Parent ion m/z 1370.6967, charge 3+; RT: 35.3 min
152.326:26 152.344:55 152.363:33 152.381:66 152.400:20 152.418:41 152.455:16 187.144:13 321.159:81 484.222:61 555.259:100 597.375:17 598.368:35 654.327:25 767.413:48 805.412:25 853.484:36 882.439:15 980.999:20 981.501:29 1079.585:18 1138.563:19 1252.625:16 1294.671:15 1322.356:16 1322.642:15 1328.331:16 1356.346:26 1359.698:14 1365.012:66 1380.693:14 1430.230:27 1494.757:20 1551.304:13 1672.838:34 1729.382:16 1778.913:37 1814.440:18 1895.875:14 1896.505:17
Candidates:
1) TIGAVRPSAPESQNNSLLANEGMYTKKELQDLVAYC[+71.0371]K | tentative, 40%
2) something unlisted | tentative, 60%
Ion assignments: 187.144 = a2 | 321.159 = y2 | 484.222 = y3 | 555.259 = y4 | 598.368 = b6 | 654.327 = y5 | 767.413 = y6 | 853.484 = b9 | 882.439 = y7 | 980.999 = y16^2+ | 981.501 = y16^2+ iso1 | 1079.585 = b11 | 1252.625 = y10 | 1294.671 = b13 | 1365.012 = precursor-NH3^3+

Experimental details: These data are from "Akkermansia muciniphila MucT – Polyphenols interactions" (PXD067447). The sample originates from Akkermansia muciniphila ATCC BAA-835. Proteolysis: trypsin. Instrument: Orbitrap Exploris 480 (fragmentation by HCD).